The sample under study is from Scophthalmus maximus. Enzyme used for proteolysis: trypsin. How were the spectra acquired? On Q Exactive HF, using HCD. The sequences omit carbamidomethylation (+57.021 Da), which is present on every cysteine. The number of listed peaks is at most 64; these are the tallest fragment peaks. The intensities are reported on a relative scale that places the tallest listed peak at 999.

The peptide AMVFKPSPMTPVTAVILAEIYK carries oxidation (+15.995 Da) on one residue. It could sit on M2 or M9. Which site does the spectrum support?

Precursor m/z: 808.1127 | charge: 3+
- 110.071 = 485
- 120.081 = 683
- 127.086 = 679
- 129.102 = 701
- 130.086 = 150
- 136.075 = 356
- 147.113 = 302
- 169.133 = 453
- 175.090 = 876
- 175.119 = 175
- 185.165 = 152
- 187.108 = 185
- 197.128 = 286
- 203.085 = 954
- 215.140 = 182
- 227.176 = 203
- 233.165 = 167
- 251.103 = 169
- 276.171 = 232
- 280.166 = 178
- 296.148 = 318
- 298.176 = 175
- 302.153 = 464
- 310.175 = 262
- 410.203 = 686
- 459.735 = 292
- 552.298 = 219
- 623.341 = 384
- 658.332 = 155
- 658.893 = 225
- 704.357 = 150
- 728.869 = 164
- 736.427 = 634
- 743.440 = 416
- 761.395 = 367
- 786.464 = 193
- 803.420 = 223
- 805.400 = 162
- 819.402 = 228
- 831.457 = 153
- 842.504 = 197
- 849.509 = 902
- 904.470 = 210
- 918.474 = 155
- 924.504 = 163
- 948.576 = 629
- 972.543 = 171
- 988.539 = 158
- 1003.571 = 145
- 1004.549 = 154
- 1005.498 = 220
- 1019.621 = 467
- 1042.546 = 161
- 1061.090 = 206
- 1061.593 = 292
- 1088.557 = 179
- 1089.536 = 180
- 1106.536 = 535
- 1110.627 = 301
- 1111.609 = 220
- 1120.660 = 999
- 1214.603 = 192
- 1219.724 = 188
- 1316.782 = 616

Fits M9, not M2: b2 at 203.085, b3 at 302.153 and b7 at 761.395. Answer: M9 (AMVFKPSPM[Oxidation]TPVTAVILAEIYK).

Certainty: 0.90
Could also be: AMVFKPSP[Oxidation]MTPVTAVILAEIYK | 0.05
Peaks accounted for, taking the likeliest candidate: Imm-F 120.081 | y1-18 129.102 | y1-17 130.086 | Imm-Y 136.075 | y1 147.113 | internal-PV-28 169.133 | a2 175.090 | internal-PV 197.128 | b2 203.085 | internal-IL 227.176 | internal-FK 276.171 | internal-TPV-18 280.166 | internal-TPV 298.176 | b3 302.153 | y2 310.175 | y4 552.298 | y5 623.341 | y12(2+) 658.893 | b14-18(2+) 728.869 | y6 736.427 | b7 761.395 | y15(2+) 831.457 | y7 849.509 | y8 948.576 | b9 1005.498 | y9 1019.621 | y19(2+) 1061.090 | y19(2+) isotope 1061.593 | b10 1106.536 | y20(2+) 1110.627 | y10 1120.660 | y11 1219.724 | y12 1316.782